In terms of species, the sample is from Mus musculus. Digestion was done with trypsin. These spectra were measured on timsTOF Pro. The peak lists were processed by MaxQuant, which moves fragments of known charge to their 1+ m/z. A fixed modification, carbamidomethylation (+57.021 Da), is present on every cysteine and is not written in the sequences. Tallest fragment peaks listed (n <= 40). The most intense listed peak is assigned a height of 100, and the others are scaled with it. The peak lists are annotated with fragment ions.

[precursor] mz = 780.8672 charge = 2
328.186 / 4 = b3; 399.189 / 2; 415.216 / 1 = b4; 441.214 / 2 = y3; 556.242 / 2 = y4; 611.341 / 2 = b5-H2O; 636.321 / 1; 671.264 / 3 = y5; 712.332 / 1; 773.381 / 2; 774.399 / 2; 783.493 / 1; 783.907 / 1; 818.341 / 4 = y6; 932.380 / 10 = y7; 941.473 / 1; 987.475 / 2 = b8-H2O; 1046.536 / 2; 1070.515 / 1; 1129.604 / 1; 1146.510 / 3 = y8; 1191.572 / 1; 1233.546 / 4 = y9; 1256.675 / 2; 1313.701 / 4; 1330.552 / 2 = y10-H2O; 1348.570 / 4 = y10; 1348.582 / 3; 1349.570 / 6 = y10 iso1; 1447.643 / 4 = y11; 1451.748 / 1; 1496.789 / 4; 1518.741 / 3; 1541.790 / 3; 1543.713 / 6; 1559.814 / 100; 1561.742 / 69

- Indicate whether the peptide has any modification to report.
  Yes, hydroxyisobutyrylation on K5.

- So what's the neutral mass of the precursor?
  1559.720 Da, which is the difference m/z − 1.00728 multiplied by 2.

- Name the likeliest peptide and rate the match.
  1) LVDSK[hydroxyisobutyryl]NFDDYMK (90%)